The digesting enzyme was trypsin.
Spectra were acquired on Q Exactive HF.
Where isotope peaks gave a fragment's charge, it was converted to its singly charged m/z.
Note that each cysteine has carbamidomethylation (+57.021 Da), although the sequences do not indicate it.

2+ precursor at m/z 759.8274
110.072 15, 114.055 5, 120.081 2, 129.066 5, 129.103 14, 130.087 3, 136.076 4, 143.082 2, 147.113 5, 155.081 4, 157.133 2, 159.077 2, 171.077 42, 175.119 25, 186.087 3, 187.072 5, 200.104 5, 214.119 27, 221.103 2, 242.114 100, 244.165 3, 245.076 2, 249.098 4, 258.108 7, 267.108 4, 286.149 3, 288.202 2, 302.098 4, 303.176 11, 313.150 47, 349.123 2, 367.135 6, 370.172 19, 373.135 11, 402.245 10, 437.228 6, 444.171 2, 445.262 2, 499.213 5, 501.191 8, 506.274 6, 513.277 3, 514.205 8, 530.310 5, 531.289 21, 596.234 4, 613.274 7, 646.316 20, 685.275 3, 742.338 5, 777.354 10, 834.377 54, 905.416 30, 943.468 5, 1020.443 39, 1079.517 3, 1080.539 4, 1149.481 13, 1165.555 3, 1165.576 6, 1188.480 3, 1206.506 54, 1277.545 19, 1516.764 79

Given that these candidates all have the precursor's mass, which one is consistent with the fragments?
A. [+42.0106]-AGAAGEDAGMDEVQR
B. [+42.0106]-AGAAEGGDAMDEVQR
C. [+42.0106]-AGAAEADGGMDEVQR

Choice A ([+42.0106]-AGAAGEDAGMDEVQR).

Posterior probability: 99%
Identified fragments:
- 114.055: b1
- 129.066: internal GA
- 143.082: a2
- 159.077: internal GE-CO
- 171.077: b2
- 175.119: y1
- 187.072: internal GE
- 200.104: internal GAA
- 214.119: a3
- 242.114: b3
- 245.076: internal ED
- 258.108: internal AGE
- 286.149: y2-NH3
- 302.098: internal GED
- 303.176: y2
- 313.150: b4
- 370.172: b5
- 373.135: internal AGED
- 402.245: y3
- 499.213: b6
- 513.277: y4-H2O
- 531.289: y4
- 596.234: b7-H2O
- 646.316: y5
- 685.275: b8
- 777.354: y6
- 834.377: y7
- 905.416: y8
- 1020.443: y9
- 1149.481: y10
- 1206.506: y11
- 1277.545: y12